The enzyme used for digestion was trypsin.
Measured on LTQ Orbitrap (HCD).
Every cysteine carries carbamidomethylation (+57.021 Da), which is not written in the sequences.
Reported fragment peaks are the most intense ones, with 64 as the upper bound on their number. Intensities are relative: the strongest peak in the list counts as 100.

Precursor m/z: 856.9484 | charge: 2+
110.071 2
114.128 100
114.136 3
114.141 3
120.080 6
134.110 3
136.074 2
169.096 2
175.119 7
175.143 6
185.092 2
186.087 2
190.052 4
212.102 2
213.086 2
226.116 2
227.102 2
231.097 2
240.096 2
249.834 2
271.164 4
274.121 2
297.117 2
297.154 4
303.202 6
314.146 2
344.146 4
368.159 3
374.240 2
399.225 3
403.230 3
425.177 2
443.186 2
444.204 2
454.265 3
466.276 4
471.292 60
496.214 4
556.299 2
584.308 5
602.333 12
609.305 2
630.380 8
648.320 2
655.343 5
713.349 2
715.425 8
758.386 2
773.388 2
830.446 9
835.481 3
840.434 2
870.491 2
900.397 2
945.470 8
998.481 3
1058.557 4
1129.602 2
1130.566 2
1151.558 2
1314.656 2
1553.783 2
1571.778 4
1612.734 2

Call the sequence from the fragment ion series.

A precursor at m/z 856.9484 with charge 2+ means a neutral mass of 1711.882 Da.

y series, reading in from the C-terminus, initial value water plus a proton (19.018):
y1 175.143: +156.125 = K(+28.03)
y2 303.202: +128.059 = Q
y3 374.240: +71.038 = A
y4 471.292: +97.052 = P
y5 602.333: +131.041 = M
y6 715.425: +113.092 = L/I
y7 830.446: +115.021 = D
y8 945.470: +115.024 = D
y9 1058.557: +113.087 = L/I
y10 1129.602: +71.045 = A
y? 1571.778: +442.176 = an unassigned stretch
The gap from the last y ion to the whole peptide (MH+) is 141.11, which corresponds to L/I with the terminal +28.03

b ions: N-terminus first, starting mass one proton (1.007):
b2 271.164: +270.157 = a gap that may be N + R (this step gives no order)
b3 399.225: +128.061 = Q
b5 584.308: +185.083 = a gap that may be A + N, or G + Q (this step gives no order)
b6 655.343: +71.035 = A
b? 998.481: +343.138 = an unassigned stretch

b 271.164 plus y 1571.778 differs from the neutral mass plus two protons by 129.05 = E

So far the sequence reads (me2)-LEQ{185.083}ALDDLMPAQK(me2), with masses in place of the unread parts. Read L as L or I.

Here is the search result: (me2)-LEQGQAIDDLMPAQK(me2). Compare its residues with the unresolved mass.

GQ weighs 185.080, for the gap of 185.083.
Its calculated mass is 1711.881 Da, and the precursor gives 1711.882.

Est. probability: 0.90
Labelled peaks:
mz,ion
114.128,a1
169.096,internal PA
175.143,y1
186.087,internal QG
271.164,b2
297.154,internal PAQ
303.202,y2
314.146,internal QGQ
344.146,internal IDD
374.240,y3
399.225,b3
443.186,internal EQGQ
454.265,y4-NH3
471.292,y4
556.299,y10-H2O^2
584.308,b5
602.333,y5
655.343,b6
713.349,y13-NH3^2
715.425,y6
830.446,y7
945.470,y8
998.481,b9
1058.557,y9
1129.602,y10
1314.656,y12
1553.783,y14-H2O
1571.778,y14